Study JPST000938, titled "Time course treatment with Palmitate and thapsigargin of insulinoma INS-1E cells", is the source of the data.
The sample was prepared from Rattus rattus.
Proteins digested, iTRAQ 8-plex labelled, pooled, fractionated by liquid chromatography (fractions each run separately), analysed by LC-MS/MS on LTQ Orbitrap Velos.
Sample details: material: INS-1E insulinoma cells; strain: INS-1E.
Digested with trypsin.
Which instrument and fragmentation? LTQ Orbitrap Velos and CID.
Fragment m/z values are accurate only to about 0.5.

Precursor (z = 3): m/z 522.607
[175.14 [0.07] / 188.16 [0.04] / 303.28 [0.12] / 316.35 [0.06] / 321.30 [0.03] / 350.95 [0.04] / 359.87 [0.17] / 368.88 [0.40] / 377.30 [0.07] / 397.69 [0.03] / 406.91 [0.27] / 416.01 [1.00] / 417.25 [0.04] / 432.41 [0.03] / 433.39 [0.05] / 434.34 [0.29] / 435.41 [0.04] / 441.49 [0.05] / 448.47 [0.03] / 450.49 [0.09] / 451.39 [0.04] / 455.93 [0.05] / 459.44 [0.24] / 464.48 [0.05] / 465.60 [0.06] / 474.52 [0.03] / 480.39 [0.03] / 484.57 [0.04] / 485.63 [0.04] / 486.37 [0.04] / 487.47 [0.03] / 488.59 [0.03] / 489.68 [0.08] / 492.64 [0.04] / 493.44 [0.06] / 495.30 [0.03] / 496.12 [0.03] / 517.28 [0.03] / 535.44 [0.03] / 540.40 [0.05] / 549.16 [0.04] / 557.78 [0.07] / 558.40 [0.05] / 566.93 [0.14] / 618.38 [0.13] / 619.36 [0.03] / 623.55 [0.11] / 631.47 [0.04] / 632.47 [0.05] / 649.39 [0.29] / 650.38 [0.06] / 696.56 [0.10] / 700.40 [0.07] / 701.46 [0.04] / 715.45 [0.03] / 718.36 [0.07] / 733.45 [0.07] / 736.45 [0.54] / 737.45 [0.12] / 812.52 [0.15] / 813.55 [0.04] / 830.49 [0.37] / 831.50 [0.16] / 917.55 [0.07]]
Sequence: [+304.2054]-ESQSPDTTIQR
ID confidence: 0.99
PTMs: an iTRAQ 8-plex tag on the N-terminus | Calculated mass: 1564.8000 Da | Cleavages seen: 8 of 10 | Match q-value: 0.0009 | Protein: Transportin 1 (Tnpo1, A0A8I6AK79) | Residues: 29-39
Annotated peaks:
175.14,y1
303.28,y2
517.28,y4
618.38,y5
733.45,y6
830.49,y7
416.01,y7 2+
917.55,y8
459.44,y8 2+
434.34,b1
649.39,b3
736.45,b4
368.88,b4 2+
696.56,b10 2+
812.52,y7-H2O
406.91,y7-H2O 2+
450.49,y8-H2O 2+
623.55,b9-H2O 2+
493.44,a2
566.93,y10 2+ or b8-H2O 2+
435.41,b1 M+1
619.36,y5 M+1
650.38,b3 M+1
737.45,b4 M+1
813.55,y7-H2O M+1
831.50,y7 M+1